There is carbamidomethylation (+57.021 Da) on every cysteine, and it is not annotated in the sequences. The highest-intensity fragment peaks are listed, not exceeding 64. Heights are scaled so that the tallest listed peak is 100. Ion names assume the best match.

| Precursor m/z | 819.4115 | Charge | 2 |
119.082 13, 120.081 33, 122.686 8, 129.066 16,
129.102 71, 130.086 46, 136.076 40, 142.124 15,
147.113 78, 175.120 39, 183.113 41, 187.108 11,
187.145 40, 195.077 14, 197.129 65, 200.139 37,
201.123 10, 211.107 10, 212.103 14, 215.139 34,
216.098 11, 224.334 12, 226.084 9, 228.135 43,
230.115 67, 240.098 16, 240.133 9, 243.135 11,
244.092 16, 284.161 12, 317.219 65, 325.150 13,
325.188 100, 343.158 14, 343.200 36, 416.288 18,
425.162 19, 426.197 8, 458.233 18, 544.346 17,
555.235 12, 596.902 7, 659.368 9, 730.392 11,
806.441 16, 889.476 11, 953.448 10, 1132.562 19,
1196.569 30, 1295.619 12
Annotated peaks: y1 = 147.11, y3 = 317.22, y4 = 416.29, y5 = 544.35, y6 = 659.37, y7 = 806.44, y10 = 1196.57, y11 = 1295.62, b2 = 215.14, b3 = 343.20, y1-H2O = 129.10, y1-NH3 = 130.09, y8-CH4SO = 889.48, y10-CH4SO = 1132.56, b2-H2O = 197.13, b3-H2O = 325.19, a2 = 187.15, int QV-CO = 200.14, int TQ-H2O = 212.10, int DQ-CO = 216.10, int QV = 228.14, int TQ = 230.12, int DQ = 244.09, immonium F = 120.08
Potential peptides: {"ITQVDQM(ox)FDQVGIK": "99%"}
Modifications: oxidation on M7 | Molecular formula: C71H116N18O24S | Matched intensity: 69% | Bonds covered: 9 of 13 | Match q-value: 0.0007 | From protein: Succinate dehydrogenase [ubiquinone] flavoprotein subunit, mitochondrial (SMACR_01605, A0A8S9A099) | Location: 541-554 | Measured neutral mass: 1636.808 Da

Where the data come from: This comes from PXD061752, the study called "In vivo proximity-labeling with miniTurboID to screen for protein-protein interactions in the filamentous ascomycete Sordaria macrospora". This one is from Sordaria macrospora. Enzyme used for proteolysis: trypsin. Acquisition was done on Q Exactive HF. Multiply charged fragments may be listed at their singly charged m/z, since the data were charge-deconvoluted.